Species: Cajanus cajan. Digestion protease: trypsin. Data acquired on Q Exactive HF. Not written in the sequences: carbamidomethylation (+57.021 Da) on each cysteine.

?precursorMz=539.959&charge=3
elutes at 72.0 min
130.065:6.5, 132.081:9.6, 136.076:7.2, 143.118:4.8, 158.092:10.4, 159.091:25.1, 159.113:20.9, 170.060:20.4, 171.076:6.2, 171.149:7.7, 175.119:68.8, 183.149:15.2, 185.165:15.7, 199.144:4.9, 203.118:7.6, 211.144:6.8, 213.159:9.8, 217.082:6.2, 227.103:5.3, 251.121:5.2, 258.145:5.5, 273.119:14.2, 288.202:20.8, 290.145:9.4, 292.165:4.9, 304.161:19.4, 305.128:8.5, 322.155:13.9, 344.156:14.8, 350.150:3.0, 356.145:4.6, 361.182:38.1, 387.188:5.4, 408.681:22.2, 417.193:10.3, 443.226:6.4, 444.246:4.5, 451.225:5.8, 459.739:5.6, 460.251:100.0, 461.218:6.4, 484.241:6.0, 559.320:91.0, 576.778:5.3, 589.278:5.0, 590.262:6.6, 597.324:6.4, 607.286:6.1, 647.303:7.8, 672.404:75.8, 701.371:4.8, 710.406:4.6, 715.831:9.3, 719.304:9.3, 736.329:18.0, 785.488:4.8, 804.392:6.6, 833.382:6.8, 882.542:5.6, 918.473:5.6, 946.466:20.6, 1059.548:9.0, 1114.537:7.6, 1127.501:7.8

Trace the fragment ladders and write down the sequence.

Precursor m/z 539.959, charge 3+, neutral mass 1616.855 Da.

y series (read from the C-terminus; start 19.018, water plus a proton):
y1 175.119: +156.101 = R
y2 290.145: +115.026 = D
y3 361.182: +71.037 = A
y4 460.251: +99.069 = V
y5 559.320: +99.069 = V
y6 672.404: +113.084 = L/I
y7 785.488: +113.084 = L/I
y8 882.542: +97.054 = P
Last y -> MH+ (whole peptide): 735.32 = a gap of unknown composition

b-ion series, N-terminus onward, starting at 1.007 (a proton):
b2 350.150: +349.143 = a gap, perhaps W + Y
b4 607.286: +257.136 = a gap, perhaps A + W, or E + K, or R + T
b5 736.329: +129.043 = E
b6 833.382: +97.053 = P
b7 946.466: +113.084 = L/I
b8 1059.548: +113.082 = L/I

Reading, N- to C-terminus: [349.143][257.136]EPLLVVADR (unresolved stretches are given as masses). Read L as L or I.

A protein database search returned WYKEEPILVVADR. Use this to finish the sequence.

349.143: WY, 349.143 by calculation
257.136: KE, 257.138 by calculation
Its calculated mass is 1616.856 Da, and the precursor gives 1616.855.

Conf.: near certain
Marked peaks:
460.251: y4
559.320: y5
672.404: y6
175.119: y1
361.182: y3
159.091: imm W
408.681: b6-17^2+
946.466: b7
736.329: b5
185.165: internal-LV-28
183.149: internal-PI-28
344.156: y3-17
273.119: y2-17
322.155: a2
158.092: y1-17
417.193: b6^2+
213.159: internal-LV
290.145: y2
719.304: b5-17
1059.548: b8
171.149: internal-VV-28
136.076: imm Y
211.144: internal-PI
833.382: b6
590.262: b4-17
461.218: b3-17
443.226: y4-17
607.286: b4
484.241: internal-KEEP
918.473: a7
882.542: y8
258.145: internal-KE
387.188: internal-KEE
227.103: internal-EP
589.278: b4-18
199.144: internal-VV
292.165: internal-YK
785.488: y7
356.145: internal-EEP
350.150: b2